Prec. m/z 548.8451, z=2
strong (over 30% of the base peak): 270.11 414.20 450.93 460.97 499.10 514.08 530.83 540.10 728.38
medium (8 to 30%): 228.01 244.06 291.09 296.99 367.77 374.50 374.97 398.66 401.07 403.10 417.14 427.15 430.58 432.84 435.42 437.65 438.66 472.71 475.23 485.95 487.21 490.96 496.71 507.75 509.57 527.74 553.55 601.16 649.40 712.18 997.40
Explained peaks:
244.06: y2 +PK
514.08: y4 +NR
728.38: y6 +TL
414.20: y7++ +V
997.40: y9 +GL
499.10: y9++
270.11: b3 +VGL
427.15: b8++
540.10: precursor-H2O++
Assignment: VGLVTLNRPK
Estimated confidence: 0.98
Not ruled out: nothing close
Mods: none
Molecular formula: C49H89N15O13
Calculated mass: 1095.6764 Da
Explained intensity: 37%
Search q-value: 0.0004
Observed mass: 1095.676 Da

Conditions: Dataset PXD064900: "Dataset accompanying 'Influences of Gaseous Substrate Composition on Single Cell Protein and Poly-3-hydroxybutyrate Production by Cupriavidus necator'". The biological material was derived from Cupriavidus necator H16. The sample: strain: H16 (ATCC 17699); material: cell pellet; medium: defined minimal medium DSM 55 modified. Digestion: trypsin. Source instrument: Orbitrap Fusion Lumos. Fragment m/z values are accurate only to about 0.5.